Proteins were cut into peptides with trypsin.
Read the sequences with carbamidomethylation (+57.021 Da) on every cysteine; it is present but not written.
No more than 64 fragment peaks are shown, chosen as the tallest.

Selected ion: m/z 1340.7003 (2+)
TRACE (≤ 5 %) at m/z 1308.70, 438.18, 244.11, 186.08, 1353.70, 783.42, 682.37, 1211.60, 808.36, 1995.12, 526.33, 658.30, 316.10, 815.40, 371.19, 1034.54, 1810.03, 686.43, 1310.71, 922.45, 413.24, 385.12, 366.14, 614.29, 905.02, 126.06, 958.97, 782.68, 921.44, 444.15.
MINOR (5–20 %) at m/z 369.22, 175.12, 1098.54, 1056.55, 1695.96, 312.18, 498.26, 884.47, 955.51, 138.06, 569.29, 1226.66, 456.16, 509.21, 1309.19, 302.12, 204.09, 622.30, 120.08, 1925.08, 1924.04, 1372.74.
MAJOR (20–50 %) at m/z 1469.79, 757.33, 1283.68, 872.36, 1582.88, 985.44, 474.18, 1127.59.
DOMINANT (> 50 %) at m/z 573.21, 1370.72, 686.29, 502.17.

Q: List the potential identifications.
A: [-17.0265]-QM[+15.9949]GWALADLLLVSGVATATTLAWHR
Est. probability: 0.99
Other possibilities: none close

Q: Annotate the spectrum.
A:
175.12,y1
244.11,int(GW)
312.18,y2
316.10,b3
371.19,int(ALAD)
413.24,int(LADL)
438.18,b4-CH4SO
474.18,a4
498.26,y3
502.17,b4
509.21,b5-CH4SO
569.29,y4
573.21,b5
622.30,b6-CH4SO
658.30,a6
682.37,y5
686.29,b6
757.33,b7
783.42,y6
872.36,b8
884.47,y7
905.02,y17++
921.44,b9-CH4SO
955.51,y8
985.44,b9
1056.55,y9
1098.54,b10
1127.59,y10
1211.60,b11
1226.66,y11
1283.68,y12
1308.70,precursor-CH4SO++
1353.70,y13-NH3
1370.72,y13
1469.79,y14
1582.88,y15
1695.96,y16
1924.04,y18
1995.12,y19

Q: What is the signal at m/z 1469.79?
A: That peak, m/z 1469.79, is y14: the last 14 residues (VSGVATATTLAWHR), charge 1+.

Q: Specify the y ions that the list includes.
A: y1, y2, y3, y4, y5, y6, y7, y8, y9, y10, y11, y12, y13, y14, y15, y16, y17, y18 and y19.

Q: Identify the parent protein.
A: Translocator protein (Tspo, P50637), residues 104 to 128.